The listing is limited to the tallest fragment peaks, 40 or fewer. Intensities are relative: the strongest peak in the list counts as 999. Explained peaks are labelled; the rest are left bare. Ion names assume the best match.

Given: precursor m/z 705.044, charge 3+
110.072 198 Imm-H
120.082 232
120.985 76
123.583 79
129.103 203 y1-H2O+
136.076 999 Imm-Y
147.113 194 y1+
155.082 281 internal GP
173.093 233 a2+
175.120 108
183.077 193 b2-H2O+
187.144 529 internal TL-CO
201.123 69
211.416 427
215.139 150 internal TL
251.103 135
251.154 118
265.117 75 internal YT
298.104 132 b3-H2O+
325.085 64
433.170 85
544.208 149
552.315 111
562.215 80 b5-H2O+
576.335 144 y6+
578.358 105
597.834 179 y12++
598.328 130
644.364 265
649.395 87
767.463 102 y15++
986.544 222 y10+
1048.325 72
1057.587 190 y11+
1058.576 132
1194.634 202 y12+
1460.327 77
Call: EADYTLLLHAGPE(me)IAVASTK
Posterior probability: 35%
Other contenders: none of these (prob. 65%)

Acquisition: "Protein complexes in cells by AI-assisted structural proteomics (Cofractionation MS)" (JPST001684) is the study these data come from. The sample originates from Bacillus subtilis subsp. subtilis str. 168. Digested with trypsin. Analysis was carried out on Q Exactive.